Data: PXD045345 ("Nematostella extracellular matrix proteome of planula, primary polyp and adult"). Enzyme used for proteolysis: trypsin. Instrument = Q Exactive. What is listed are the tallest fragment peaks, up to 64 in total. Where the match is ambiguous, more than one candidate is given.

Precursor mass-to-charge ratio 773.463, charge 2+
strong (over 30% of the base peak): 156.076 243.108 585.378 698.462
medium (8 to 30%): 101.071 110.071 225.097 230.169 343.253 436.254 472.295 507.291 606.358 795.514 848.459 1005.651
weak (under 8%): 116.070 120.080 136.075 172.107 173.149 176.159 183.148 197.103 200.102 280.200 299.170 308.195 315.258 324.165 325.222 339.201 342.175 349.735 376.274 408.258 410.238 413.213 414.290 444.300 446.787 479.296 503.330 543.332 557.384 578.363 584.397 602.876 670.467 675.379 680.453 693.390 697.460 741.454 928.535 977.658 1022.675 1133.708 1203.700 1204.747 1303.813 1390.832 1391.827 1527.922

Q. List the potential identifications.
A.
* (tmt)-LEILPPLQAVSH [99%]

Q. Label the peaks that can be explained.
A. 101.071 [Q immonium], 110.071 [H immonium], 156.076 [y1], 172.107 [internal-QA-CO], 200.102 [internal-QA], 225.097 [y2-H2O], 230.169 [intact tag], 243.108 [y2], 299.170 [internal-QAV], 308.195 [internal-LPP], 315.258 [a1], 324.165 [y3-H2O], 339.201 [internal-PLQ], 342.175 [y3], 343.253 [b1], 410.238 [internal-PLQA], 413.213 [y4], 436.254 [internal-PPLQ], 444.300 [a2], 472.295 [b2], 507.291 [internal-PPLQA], 557.384 [a3], 585.378 [b3], 606.358 [internal-PPLQAV], 670.467 [a4], 680.453 [b4-H2O], 698.462 [b4], 795.514 [b5], 848.459 [y8], 977.658 [a7], 1005.651 [b7], 1133.708 [b8], 1204.747 [b9], 1303.813 [b10]

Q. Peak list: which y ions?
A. y1, y2, y3, y4 and y8.

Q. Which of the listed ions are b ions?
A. b1, b2, b3, b4, b5, b7, b8, b9 and b10.

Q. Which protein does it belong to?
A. Synembryn-A (NEMVEDRAFT_v1g90876, A7RRI1), residues 286 to 297.

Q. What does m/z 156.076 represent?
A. Assignment for m/z 156.076: y1, i.e. the last residue (H), charge 1+.